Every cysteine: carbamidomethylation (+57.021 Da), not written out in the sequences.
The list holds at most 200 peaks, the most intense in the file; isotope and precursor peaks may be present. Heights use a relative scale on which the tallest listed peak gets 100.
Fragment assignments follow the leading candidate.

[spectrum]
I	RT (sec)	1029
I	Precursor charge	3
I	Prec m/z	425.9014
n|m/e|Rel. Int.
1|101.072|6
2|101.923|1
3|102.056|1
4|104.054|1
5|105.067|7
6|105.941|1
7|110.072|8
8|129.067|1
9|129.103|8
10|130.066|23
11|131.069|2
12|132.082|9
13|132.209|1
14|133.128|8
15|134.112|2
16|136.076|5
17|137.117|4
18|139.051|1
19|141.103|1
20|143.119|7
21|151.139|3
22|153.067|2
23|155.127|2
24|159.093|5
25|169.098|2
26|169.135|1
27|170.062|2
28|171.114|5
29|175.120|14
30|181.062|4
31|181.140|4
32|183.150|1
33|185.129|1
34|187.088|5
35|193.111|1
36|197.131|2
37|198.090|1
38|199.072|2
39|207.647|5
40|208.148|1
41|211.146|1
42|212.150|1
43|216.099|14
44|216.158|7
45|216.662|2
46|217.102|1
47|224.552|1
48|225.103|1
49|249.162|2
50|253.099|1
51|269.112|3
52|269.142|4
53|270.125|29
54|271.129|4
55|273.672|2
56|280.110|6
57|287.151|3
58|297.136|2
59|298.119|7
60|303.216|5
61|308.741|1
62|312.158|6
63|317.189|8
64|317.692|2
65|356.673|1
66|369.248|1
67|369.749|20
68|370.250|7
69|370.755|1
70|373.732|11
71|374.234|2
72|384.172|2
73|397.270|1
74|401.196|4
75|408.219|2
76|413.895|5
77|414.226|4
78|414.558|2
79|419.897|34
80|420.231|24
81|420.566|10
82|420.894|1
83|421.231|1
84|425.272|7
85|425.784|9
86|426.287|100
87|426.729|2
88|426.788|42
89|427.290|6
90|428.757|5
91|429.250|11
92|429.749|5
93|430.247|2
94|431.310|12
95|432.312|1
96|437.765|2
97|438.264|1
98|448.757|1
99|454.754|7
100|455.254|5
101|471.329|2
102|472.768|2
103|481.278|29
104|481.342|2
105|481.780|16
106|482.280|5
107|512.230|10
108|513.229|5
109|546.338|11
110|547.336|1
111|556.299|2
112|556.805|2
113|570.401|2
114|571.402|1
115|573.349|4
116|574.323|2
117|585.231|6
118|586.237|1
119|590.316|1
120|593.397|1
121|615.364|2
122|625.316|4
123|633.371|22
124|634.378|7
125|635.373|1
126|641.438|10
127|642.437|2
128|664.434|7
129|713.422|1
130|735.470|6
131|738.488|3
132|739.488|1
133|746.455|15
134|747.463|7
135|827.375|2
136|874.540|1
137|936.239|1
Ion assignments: 175.120 (y1); 303.216 (y2); 431.310 (y3); 216.158 (y3^2); 546.338 (y4); 273.672 (y4^2); 633.371 (y5); 317.189 (y5^2); 746.455 (y6); 373.732 (y6^2); 437.765 (y7^2); 481.278 (y8^2); 574.323 (y9^2); 207.647 (y3-NH3^2); 615.364 (y5-H2O); 428.757 (y7-H2O^2); 429.250 (y7-NH3^2); 472.768 (y8-NH3^2); 297.136 (b2-H2O); 298.119 (b2-NH3); 384.172 (b3-H2O); 512.230 (b4-H2O); 625.316 (b5-H2O); 827.375 (b7-H2O); 101.072 (a1); 287.151 (a2); 419.897 (precursor-H2O^3); 198.090 (int(SQ-H2O)); 216.099 (int(SQ)); 159.093 (immonium W); 208.148 (y3-NH3^2 isotope); 216.662 (y3^2 isotope); 217.102 (int(SQ) isotope); 317.692 (y5^2 isotope); 374.234 (y6^2 isotope); 420.231 (precursor-H2O^3 isotope); 420.566 (precursor-H2O^3 2nd isotope); 429.749 (y7-NH3^2 isotope); 430.247 (y7-NH3^2 2nd isotope); 432.312 (y3 isotope); 438.264 (y7^2 isotope); 481.780 (y8^2 isotope); 482.280 (y8^2 2nd isotope); 513.229 (b4-H2O isotope); 547.336 (y4 isotope); 634.378 (y5 isotope); 747.463 (y6 isotope)
Best hit: QWSQLSDKKR
P(correct): 0.99
Molecular formula: C55H90N18O17
Calculated mass: 1274.6731 Da
Share of listed intensity explained: 42%
Bonds covered: 9 of 9
Protein: Nucleolar transcription factor 1 (UBTF, P17480)
Neutral mass: 1274.682 Da
Order taken from the database: none

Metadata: Source organism: Homo sapiens. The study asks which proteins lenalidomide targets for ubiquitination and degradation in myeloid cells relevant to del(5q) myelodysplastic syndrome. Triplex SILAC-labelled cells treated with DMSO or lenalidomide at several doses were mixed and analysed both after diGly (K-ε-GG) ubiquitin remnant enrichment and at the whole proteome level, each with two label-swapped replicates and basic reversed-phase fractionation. Sample details: extract: whole proteome; method: triplex SILAC (light/medium/heavy), basic reversed-phase fractionation, Q Exactive; silac mix: light DMSO, medium lenalidomide 1 uM, heavy lenalidomide 10 uM; fraction: 21. enzyme=trypsin. MS2 fragmentation method: HCD.